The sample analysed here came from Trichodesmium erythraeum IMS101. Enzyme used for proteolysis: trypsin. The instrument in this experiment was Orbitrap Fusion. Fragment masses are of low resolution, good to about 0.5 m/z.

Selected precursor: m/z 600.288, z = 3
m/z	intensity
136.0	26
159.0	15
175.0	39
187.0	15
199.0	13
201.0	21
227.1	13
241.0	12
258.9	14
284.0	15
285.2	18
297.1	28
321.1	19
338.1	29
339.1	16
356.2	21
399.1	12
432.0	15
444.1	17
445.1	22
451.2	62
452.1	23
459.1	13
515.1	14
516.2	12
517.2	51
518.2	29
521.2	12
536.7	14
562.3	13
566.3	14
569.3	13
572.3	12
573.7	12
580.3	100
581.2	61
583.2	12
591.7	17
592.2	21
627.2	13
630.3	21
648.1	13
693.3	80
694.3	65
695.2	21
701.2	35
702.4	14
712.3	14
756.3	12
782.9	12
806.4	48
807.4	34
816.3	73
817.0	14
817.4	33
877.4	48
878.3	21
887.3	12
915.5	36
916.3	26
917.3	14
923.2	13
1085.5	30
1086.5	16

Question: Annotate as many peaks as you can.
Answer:
ion	m/z
immonium Y	136.0
a2	159.0
y1	175.0
b2	187.0
b3-H2O	297.1
y2-NH3	321.1
y2	338.1
y3	451.2
y3 M+1	452.1
b5-H2O	517.2
y4	580.3
y5	693.3
y6	806.4
y7	877.4
y7 M+1	878.3

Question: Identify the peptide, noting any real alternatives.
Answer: EGQYGEEEALLELYR (confidence 99%)